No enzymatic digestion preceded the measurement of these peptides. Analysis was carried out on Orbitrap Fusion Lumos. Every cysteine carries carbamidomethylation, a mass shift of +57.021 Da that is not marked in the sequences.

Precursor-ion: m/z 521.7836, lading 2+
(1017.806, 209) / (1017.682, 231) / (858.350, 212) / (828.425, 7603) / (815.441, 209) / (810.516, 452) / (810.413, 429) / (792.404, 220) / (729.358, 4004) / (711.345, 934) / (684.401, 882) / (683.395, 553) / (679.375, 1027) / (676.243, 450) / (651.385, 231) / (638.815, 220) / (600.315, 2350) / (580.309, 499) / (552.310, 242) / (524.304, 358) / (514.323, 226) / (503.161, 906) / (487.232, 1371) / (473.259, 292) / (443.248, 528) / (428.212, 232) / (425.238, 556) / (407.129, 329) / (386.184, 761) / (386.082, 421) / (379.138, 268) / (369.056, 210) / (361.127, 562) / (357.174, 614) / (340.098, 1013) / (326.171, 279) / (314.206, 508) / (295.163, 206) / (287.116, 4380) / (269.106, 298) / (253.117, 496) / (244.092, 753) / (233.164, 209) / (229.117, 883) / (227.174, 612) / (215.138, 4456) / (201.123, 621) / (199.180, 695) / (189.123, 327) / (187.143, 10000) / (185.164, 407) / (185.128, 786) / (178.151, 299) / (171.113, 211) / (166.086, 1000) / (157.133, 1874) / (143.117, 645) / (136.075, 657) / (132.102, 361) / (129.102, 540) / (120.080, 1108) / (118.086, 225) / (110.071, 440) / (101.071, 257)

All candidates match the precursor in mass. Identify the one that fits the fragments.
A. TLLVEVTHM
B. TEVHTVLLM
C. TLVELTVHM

It is C, TLVELTVHM.

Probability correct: 99%
Peak annotations:
* 287.116 = y2
* 386.184 = y3
* 487.232 = y4
* 600.315 = y5
* 729.358 = y6
* 828.425 = y7
* 215.138 = b2
* 314.206 = b3
* 443.248 = b4
* 269.106 = y2-H2O
* 711.345 = y6-H2O
* 810.413 = y7-H2O
* 425.238 = b4-H2O
* 187.143 = a2
* 201.123 = int TV
* 229.117 = int VE
* 110.071 = imm. H